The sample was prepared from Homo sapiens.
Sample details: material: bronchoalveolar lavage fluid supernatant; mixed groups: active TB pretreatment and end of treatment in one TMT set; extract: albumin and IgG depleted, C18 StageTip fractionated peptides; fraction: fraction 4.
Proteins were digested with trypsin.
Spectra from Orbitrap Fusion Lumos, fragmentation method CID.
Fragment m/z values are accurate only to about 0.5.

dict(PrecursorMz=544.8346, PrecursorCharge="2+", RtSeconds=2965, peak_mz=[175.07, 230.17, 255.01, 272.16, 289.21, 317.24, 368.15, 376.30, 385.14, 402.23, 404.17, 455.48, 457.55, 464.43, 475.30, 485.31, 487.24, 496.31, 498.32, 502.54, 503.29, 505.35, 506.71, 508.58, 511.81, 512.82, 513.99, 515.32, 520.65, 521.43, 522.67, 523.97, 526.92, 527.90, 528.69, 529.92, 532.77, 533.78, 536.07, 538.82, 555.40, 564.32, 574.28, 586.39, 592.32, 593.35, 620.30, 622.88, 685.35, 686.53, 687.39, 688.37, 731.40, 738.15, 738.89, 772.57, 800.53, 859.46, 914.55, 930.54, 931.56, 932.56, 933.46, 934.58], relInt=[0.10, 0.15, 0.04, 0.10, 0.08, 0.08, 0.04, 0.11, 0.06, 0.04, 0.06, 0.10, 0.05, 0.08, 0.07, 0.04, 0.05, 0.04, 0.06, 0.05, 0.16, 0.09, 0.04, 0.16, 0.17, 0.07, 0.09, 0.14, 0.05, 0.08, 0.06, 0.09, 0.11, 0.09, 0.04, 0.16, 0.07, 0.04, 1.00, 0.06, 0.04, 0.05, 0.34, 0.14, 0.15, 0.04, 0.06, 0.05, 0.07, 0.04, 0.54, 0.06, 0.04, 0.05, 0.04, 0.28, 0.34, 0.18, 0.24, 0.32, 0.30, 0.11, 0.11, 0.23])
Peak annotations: 175.07 (y1); 402.23 (y3); 515.32 (y4); 586.39 (y5); 685.35 (y6); 317.24 (b1); 404.17 (b2); 503.29 (b3); 574.28 (b4); 687.39 (b5); 800.53 (b6); 914.55 (b7); 272.16 (y2-NH3); 385.14 (y3-NH3); 498.32 (y4-NH3); 485.31 (b3-H2O); 376.30 (a2); 475.30 (a3); 536.07 (prec-H2O++); 686.53 (y6 13C); 688.37 (b5 13C)
Call: [TMT6plex]-SSVALINR
ID confidence: very strong, 99%
Modified residues: a TMT 6/10/11-plex tag on the N-terminus; Precursor mass error: -0.6 ppm; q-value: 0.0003; Source protein: Ras GTPase-activating-like protein IQGAP1 (IQGAP1, P46940); Organism: Homo sapiens; Termini: one end was not made by the enzyme; Residues whose order the peaks leave open: none